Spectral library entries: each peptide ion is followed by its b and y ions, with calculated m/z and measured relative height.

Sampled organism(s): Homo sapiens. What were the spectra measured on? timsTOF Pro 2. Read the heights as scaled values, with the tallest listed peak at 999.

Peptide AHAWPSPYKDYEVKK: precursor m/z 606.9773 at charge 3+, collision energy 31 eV
209.10, 999 = b(2)
466.22, 579 = b(4)
677.36, 907 = y(11)++
770.40, 701 = y(12)++
781.41, 343 = y(6)
805.91, 778 = y(13)++
909.50, 328 = y(7)
1169.62, 290 = y(9)

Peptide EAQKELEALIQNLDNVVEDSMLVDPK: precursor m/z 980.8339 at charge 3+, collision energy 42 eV
359.19, 853 = y(3)
458.26, 715 = y(4)
571.34, 680 = y(5)
586.28, 577 = b(5)
684.36, 999 = b(12)++
699.37, 379 = b(6)
702.39, 568 = y(6)
789.42, 594 = y(7)
828.41, 405 = b(7)
855.44, 732 = b(15)++
899.45, 775 = b(8)
904.44, 680 = y(8)
904.97, 422 = b(16)++
954.51, 413 = b(17)++
1012.53, 500 = b(9)
1021.53, 956 = y(18)++
1033.49, 181 = y(9)
1125.61, 388 = b(10)
1132.56, 241 = y(10)
1231.62, 310 = y(11)
1253.67, 198 = b(11)

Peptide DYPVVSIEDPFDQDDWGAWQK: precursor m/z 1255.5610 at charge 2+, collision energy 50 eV
275.17, 480 = y(2)
279.10, 527 = b(2)
376.15, 755 = b(3)
461.25, 818 = y(3)
475.22, 877 = b(4)
532.29, 999 = y(4)
574.29, 539 = b(5)
589.31, 312 = y(5)
661.32, 337 = b(6)
774.40, 257 = b(7)
775.39, 868 = y(6)
890.42, 712 = y(7)
903.45, 696 = b(8)
1005.44, 400 = y(8)
1018.47, 451 = b(9)
1115.53, 211 = b(10)
1133.50, 426 = y(9)
1248.53, 249 = y(10)
1262.59, 160 = b(11)
1377.62, 270 = b(12)
1395.60, 384 = y(11)
1492.65, 97 = y(12)
1505.68, 38 = b(13)
1607.68, 177 = y(13)

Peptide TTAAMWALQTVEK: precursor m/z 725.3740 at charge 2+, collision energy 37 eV
274.14, 355 = b(3)
276.16, 197 = y(2)
345.18, 402 = b(4)
375.22, 208 = y(3)
476.22, 286 = b(5)
476.27, 679 = y(4)
604.33, 606 = y(5)
662.30, 711 = b(6)
717.41, 724 = y(6)
733.33, 369 = b(7)
788.45, 999 = y(7)
846.42, 241 = b(8)
974.48, 224 = b(9)
974.53, 719 = y(8)
1075.52, 252 = b(10)
1105.57, 465 = y(9)
1174.59, 54 = b(11)
1176.61, 273 = y(10)
1247.65, 574 = y(11)
1348.69, 45 = y(12)

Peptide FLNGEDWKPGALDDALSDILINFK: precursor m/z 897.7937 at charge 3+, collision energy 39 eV
261.16, 859 = y(4)++
261.16, 578 = b(2)
375.20, 476 = b(3)
408.22, 819 = y(3)
432.22, 585 = b(4)
521.31, 546 = y(4)
531.81, 671 = y(9)++
561.27, 492 = b(5)
567.33, 156 = y(10)++
624.85, 937 = y(11)++
634.39, 968 = y(5)
664.84, 671 = b(12)++
676.29, 710 = b(6)
722.35, 86 = b(13)++
747.48, 336 = y(6)
815.38, 952 = b(15)++
851.46, 585 = y(16)++
862.37, 398 = b(7)
862.50, 445 = y(7)
915.44, 702 = b(17)++
915.50, 960 = y(17)++
949.54, 773 = y(8)
972.95, 757 = b(18)++
990.47, 734 = b(8)
1008.54, 570 = y(18)++
1062.62, 437 = y(9)
1066.06, 788 = y(19)++
1086.04, 468 = b(20)++
1130.58, 624 = y(20)++
1133.66, 94 = y(10)
1142.58, 453 = b(21)++
1144.54, 70 = b(10)
1159.09, 999 = y(21)++
1199.60, 414 = b(22)++
1215.58, 648 = b(11)
1216.11, 507 = y(22)++
1248.68, 718 = y(11)
1328.66, 406 = b(12)
1363.71, 406 = y(12)
1443.69, 453 = b(13)

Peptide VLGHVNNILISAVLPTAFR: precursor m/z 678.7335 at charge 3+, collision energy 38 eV
296.17, 275 = y(5)++
322.19, 334 = y(2)
352.71, 54 = y(6)++
393.22, 235 = y(3)
407.24, 374 = b(4)
424.24, 218 = b(8)++
480.78, 272 = b(9)++
481.28, 334 = y(9)++
494.27, 255 = y(4)
506.31, 306 = b(5)
537.33, 334 = b(10)++
537.82, 277 = y(10)++
580.84, 314 = b(11)++
591.32, 999 = y(5)
620.35, 662 = b(6)
704.41, 566 = y(6)
734.39, 713 = b(7)
803.48, 727 = y(7)
821.49, 207 = b(16)++
847.48, 863 = b(8)
874.51, 376 = y(8)
930.54, 153 = b(18)++
960.56, 405 = b(9)
961.55, 699 = y(9)
1073.65, 297 = b(10)
1074.63, 105 = y(10)
1160.68, 25 = b(11)
1187.71, 144 = y(11)
1443.87, 91 = b(14)

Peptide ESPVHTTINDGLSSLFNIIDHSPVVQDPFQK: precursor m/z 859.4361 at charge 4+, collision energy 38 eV
519.29, 999 = y(4)
529.29, 967 = y(9)++
547.76, 614 = b(10)++
576.27, 959 = b(11)++
632.81, 810 = b(12)++
651.31, 621 = b(6)
752.36, 165 = b(7)
755.39, 818 = y(13)++
762.38, 566 = y(6)
776.39, 150 = b(15)++
811.93, 747 = y(14)++
865.44, 425 = b(8)
868.95, 999 = y(15)++
942.49, 645 = y(16)++
960.51, 378 = y(8)
999.03, 559 = y(17)++
1042.54, 913 = y(18)++
1086.06, 519 = y(19)++
1151.53, 928 = b(11)
1264.62, 621 = b(12)

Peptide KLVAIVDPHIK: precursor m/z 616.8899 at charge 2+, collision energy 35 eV
242.19, 363 = b(2)
341.25, 403 = b(3)
397.26, 201 = y(3)
412.29, 399 = b(4)
494.31, 577 = y(4)
525.38, 482 = b(5)
609.34, 588 = y(5)
624.44, 265 = b(6)
708.40, 312 = y(6)
739.47, 999 = b(7)
821.49, 501 = y(7)
836.52, 344 = b(8)
892.53, 584 = y(8)
973.58, 201 = b(9)
991.59, 675 = y(9)
1086.67, 233 = b(10)
1104.68, 383 = y(10)

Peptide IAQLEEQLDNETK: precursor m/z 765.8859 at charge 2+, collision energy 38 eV
248.16, 62 = y(2)
313.19, 999 = b(3)
377.20, 413 = y(3)
426.27, 634 = b(4)
491.25, 538 = y(4)
555.31, 338 = b(5)
606.27, 572 = y(5)
684.36, 538 = b(6)
719.36, 544 = y(6)
812.41, 407 = b(7)
847.42, 531 = y(7)
925.50, 510 = b(8)
976.46, 441 = y(8)
1040.53, 62 = b(9)
1105.50, 930 = y(9)
1154.57, 296 = b(10)
1218.58, 276 = y(10)
1346.64, 193 = y(11)
1384.66, 62 = b(12)
1417.68, 517 = y(12)

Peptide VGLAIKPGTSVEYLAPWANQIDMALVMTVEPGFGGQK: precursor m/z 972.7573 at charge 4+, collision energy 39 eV
454.30, 782 = b(5)
510.26, 999 = y(10)++
576.83, 697 = b(12)++
582.40, 449 = b(6)
593.30, 604 = y(6)
658.37, 503 = b(13)++
690.36, 271 = y(7)
714.91, 534 = b(14)++
750.43, 674 = b(15)++
798.95, 201 = b(16)++
819.40, 635 = y(8)
918.47, 542 = y(9)
984.53, 279 = b(19)++
1019.52, 356 = y(10)
1023.62, 558 = b(11)
1048.56, 410 = b(20)++
1150.56, 186 = y(11)
1152.66, 372 = b(12)
1195.09, 573 = y(22)++
1315.73, 403 = b(13)
1369.73, 465 = b(26)++
1499.85, 519 = b(15)